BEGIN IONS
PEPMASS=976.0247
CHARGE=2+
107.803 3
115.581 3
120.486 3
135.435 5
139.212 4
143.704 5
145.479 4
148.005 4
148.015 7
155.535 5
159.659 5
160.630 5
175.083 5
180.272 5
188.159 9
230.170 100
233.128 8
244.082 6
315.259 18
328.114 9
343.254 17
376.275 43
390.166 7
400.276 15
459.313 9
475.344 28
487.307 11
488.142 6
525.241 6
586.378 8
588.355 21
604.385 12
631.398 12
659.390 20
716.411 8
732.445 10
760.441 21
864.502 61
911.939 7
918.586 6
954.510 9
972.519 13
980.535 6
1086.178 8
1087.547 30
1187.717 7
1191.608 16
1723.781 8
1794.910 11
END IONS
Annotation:
mz,ion
376.275,y1 +K(tmt)
475.344,y2 +V
604.385,y3 +E
864.502,y5 +PY
1191.608,y8 +PDD
343.254,b1 +(tmt)-L
400.276,b2 +G
487.307,b3 +S
588.355,b4 +T
659.390,b5 +A
760.441,b6 +T
972.519,b8 +PD
1087.547,b9 +D
586.378,y3-18
954.510,b8-18
315.259,a1
459.313,a3
631.398,a5
732.445,a6
328.114,int(PDD)
390.166,int(PYE)
230.170,whole tag
Potential peptides:
* (tmt)-LGSTATPDDPYEVK(tmt) 99%
Calculated monoisotopic mass: 1950.0352 Da; Error: -0.2 ppm; Intensity explained: 76%; Bonds covered: 11 of 13; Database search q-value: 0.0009; Source protein: N-acyl-aromatic-L-amino acid amidohydrolase (carboxylate-forming) (Acy3, Q91XE4); Residues: 78-91; Taxon: Mus musculus

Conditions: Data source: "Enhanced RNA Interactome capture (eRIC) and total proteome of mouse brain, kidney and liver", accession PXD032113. Source species: Mus musculus. Experimental condition: strain: C57BL/6J; genotype: wild type. enzyme=trypsin. Data were collected on Orbitrap Fusion Lumos.